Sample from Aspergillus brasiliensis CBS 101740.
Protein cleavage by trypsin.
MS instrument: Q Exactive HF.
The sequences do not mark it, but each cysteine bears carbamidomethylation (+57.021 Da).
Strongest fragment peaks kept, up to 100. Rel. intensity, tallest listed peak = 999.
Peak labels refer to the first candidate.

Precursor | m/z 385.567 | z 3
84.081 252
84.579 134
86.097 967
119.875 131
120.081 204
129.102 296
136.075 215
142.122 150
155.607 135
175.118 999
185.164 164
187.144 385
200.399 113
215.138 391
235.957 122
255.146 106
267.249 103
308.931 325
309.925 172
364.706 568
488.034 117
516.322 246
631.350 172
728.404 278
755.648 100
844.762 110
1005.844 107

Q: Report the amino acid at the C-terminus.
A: Arginine, written R.

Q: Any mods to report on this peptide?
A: No, none to report.

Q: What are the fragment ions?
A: 175.118 is y_1+, 516.322 is y_5+, 631.350 is y_6+, 728.404 is y_7+, 364.706 is y_7++, 215.138 is b_2+, 187.144 is a_2+, 84.081 is immonium K-NH3, 86.097 is immonium L/I

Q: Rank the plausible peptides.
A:
1) LTLVPDGGVKR (99%)

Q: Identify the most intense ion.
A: m/z 175.118, ion y_1+, the last residue (R), charge 1+.

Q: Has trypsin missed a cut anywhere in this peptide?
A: 1 altogether: after K10.

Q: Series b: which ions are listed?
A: b2.

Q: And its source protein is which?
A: allantoicase (ASPBRDRAFT_115966, A0A1L9UW84), residues 336 to 346.